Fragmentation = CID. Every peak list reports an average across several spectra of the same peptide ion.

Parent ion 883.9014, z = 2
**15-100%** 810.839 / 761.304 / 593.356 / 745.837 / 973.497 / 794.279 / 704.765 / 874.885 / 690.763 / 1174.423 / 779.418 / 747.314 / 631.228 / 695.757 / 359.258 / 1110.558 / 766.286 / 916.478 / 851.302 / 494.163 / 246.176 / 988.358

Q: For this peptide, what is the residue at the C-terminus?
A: Lysine, i.e. K.

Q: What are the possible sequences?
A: FEGC[Carbamidomethyl]YHGHADSFLVK 99%

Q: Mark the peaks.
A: y2 at 246.176; y3 at 359.258; y5 at 593.356; y7 at 779.418; y8 at 916.478; y9 at 973.497; y10 at 1110.558; y13^2 at 745.837; b4 at 494.163; b6 at 794.279; b7 at 851.302; b8 at 988.358; b10 at 1174.423; b11^2 at 631.228; b12^2 at 704.765; b13^2 at 761.304; b14^2 at 810.839; b12-H2O^2 at 695.757; a6 at 766.286; precursor-H2O^2 at 874.885

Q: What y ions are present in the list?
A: y2, y3, y5, y7, y8, y9, y10 and y13.